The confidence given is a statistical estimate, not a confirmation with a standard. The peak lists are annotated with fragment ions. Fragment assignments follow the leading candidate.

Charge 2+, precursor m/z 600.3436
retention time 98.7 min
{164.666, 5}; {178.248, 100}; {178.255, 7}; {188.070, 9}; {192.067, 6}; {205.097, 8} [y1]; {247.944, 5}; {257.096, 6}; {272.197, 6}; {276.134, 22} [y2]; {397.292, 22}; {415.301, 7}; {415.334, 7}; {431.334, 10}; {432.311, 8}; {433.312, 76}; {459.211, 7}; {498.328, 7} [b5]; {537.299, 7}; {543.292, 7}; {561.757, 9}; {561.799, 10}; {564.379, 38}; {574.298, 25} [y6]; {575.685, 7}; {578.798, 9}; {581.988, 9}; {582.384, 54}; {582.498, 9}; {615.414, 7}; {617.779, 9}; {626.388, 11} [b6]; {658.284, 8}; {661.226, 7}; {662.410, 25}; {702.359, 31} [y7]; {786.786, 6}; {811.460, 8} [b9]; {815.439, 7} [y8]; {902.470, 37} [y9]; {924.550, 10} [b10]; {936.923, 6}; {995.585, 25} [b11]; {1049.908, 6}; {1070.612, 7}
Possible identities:
* ALLSIQGGALAW (0.99)
Modified residues: none
Elemental formula: C56H90N14O15
Calculated monoisotopic mass: 1198.6710 Da
Precursor mass error: +1.4 ppm
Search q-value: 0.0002
Organism: Homo sapiens
Precursor neutral mass: 1198.673 Da

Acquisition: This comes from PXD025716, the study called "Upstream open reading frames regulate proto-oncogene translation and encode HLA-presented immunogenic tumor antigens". Taxonomy: Homo sapiens. Sample conditions: material: CD34-enriched hematopoietic progenitor cells from mobilized blood; clinical group: benign (no hematological malignancy); extract: HLA class I peptides (W6/32 immunoaffinity); method: nano-LC-MS/MS, Orbitrap Fusion Lumos, CID, positive. Prep note: protease digestion skipped. Fragmentation mode: CID.